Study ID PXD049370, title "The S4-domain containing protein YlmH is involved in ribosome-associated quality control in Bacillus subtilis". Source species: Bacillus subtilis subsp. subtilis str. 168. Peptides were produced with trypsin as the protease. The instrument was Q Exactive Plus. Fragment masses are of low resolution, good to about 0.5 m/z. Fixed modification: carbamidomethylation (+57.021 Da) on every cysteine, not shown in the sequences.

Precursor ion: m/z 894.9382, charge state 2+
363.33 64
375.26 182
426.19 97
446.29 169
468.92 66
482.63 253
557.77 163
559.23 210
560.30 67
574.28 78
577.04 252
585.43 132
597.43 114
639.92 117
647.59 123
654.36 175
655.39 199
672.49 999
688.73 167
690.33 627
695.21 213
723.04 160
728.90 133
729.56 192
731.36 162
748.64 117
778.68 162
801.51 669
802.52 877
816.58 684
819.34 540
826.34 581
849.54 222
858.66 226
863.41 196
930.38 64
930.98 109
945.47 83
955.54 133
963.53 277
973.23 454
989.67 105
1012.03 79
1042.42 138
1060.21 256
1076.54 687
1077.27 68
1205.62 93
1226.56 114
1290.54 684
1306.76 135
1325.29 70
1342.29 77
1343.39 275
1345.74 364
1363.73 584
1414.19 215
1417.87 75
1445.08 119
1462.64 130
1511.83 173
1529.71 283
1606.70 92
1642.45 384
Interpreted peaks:
375.26	y3
446.29	y4
672.49	y6
729.56	y7
816.58	y8
963.53	y9
1076.54	y10
1205.62	y11
1306.76	y12
1363.73	y13
1462.64	y14
426.19	b4
826.34	b8
973.23	b9
1060.21	b10
1343.39	b13
1529.71	b15
723.04	y14-H2O++
695.21	b7-H2O
955.54	b9-H2O
1042.42	b10-H2O
945.47	y9-H2O or a9
Likeliest peptide: [Formyl]-GIQVGTEIM[Oxidation]SGPEADIK (fairly confident, 85%); or something else (doubtful, 15%)
Modifications: formylation on the N-terminus and oxidation on M9 | Chemical formula: C75H125N19O29S | Monoisotopic mass: 1787.8611 Da | Bond coverage: 12 of 16 | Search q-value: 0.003 | From protein: Large ribosomal subunit protein uL2 (rplB, P42919) | Protein's organism: Bacillus subtilis | Neutral mass: 1787.862 Da